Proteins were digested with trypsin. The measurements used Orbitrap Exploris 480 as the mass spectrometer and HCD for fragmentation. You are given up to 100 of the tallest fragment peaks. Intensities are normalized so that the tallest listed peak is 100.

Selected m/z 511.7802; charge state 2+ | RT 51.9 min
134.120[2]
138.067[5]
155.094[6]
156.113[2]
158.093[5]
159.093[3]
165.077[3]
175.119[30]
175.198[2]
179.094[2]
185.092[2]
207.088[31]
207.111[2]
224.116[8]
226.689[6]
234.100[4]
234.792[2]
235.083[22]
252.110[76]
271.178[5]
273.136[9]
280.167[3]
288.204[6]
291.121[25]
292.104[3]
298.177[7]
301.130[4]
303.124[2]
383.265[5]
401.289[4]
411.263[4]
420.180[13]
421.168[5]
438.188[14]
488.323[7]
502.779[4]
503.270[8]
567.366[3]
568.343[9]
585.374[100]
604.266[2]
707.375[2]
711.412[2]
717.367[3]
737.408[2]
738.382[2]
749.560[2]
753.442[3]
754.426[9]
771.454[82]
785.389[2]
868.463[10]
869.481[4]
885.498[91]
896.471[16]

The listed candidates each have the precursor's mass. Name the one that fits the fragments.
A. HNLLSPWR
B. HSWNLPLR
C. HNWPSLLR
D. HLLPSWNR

Answer: C
Matched b and y ions by option: 4 for A, 3 for B, 9 for C and 2 for D.

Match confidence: high
Annotated peaks: 158.093 y1-NH3, 159.093 imm W, 175.119 y1, 185.092 int. PS, 224.116 a2, 234.100 b2-H2O, 235.083 b2-NH3, 252.110 b2, 271.178 y2-NH3, 273.136 int. NW-CO, 280.167 int. PSL-H2O, 288.204 y2, 298.177 int. PSL, 301.130 int. NW, 401.289 y3, 411.263 int. PSLL, 420.180 b3-H2O, 421.168 b3-NH3, 438.188 b3, 488.323 y4, 502.779 prec-H2O^2, 503.270 prec-NH3^2, 567.366 y5-H2O, 568.343 y5-NH3, 585.374 y5, 604.266 b5-H2O, 753.442 y6-H2O, 754.426 y6-NH3, 771.454 y6, 868.463 y7-NH3, 885.498 y7